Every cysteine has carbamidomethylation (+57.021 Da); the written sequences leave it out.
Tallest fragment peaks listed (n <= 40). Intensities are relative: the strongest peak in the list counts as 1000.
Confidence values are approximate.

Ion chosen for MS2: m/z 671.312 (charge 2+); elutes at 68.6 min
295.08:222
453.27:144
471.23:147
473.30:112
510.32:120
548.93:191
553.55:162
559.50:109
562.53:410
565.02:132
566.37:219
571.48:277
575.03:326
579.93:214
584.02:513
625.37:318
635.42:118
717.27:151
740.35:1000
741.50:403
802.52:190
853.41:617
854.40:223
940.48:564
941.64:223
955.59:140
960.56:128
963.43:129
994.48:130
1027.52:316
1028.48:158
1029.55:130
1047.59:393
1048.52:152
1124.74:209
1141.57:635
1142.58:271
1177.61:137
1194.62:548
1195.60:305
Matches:
1. SINSSLDDKSFE, very strong, 99%
Mods: none
Monoisotopic mass: 1340.6096 Da
Cleavages seen: 10 of 11
Protein match: Sporulation-specific protein 15 (spo15, Q10411)
Position in protein: 1464-1475
Taxon: Schizosaccharomyces pombe
Observed mass: 1340.609 Da
Explained peaks:
740.35,y6
1141.57,y10
853.41,y7
940.48,y8
1194.62,b11
741.50,y6 13C
1047.59,b10
625.37,y5
1027.52,y9
1195.60,b11 13C
571.48,y10 2+
1142.58,y10 13C
854.40,y7 13C
941.64,y8 13C
295.08,y2
1028.48,y9 13C
1048.52,b10 13C
717.27,b7
471.23,b5-H2O
1177.61,b11-NH3
960.56,b9
510.32,y4

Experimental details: The sample was taken from Schizosaccharomyces pombe OY26. The sample: strain: oy26; material: whole cell lysate; extract: in-gel digest with GluC. The protein sample was treated with Glu-C for digestion. Mass spectrometer LTQ Orbitrap Elite, fragmentation CID. MS2 resolution: low (0.5 m/z tolerance).